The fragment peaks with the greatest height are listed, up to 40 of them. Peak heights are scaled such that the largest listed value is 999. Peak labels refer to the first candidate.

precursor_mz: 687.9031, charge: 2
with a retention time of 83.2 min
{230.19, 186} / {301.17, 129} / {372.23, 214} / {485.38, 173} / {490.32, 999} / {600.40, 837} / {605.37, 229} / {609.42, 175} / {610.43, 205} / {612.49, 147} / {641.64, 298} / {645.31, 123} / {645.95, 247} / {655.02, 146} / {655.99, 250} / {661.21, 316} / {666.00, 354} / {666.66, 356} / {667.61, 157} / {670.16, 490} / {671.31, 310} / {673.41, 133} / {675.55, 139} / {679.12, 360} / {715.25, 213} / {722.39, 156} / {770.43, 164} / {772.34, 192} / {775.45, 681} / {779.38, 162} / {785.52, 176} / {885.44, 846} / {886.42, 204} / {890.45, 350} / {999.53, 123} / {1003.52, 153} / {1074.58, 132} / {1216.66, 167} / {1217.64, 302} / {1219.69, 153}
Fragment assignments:
301.17: b1
372.23: b2
485.38: b3
490.32: y2
600.40: b4
605.37: y3
679.12: p-H2O(2+)
770.43: b6
775.45: y5
885.44: b7
886.42: b7 13C
890.45: y6
999.53: b8
1003.52: y7
1074.58: y8
Putative IDs:
1. [+229.1629]-AAIDAVDNK[+229.1629]: 0.99
Mods: a TMT 6/10/11-plex tag on the N-terminus and a TMT 6/10/11-plex tag on K9
Elemental formula: C54[13C]8H105N13[15N]2O19
Monoisotopic mass: 1373.7920 Da
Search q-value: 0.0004
Protein: Ankyrin repeat and IBR domain-containing protein 1 (Ankib1, Q6ZPS6)
Protein positions: 137-145
Organism: Mus musculus

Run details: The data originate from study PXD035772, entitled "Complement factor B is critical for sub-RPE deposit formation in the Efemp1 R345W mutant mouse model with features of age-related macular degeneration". Organism(s): Mus musculus. Digested with trypsin. These are CID spectra acquired on Orbitrap Fusion Lumos. Expect fragment mass errors of up to 0.5 m/z.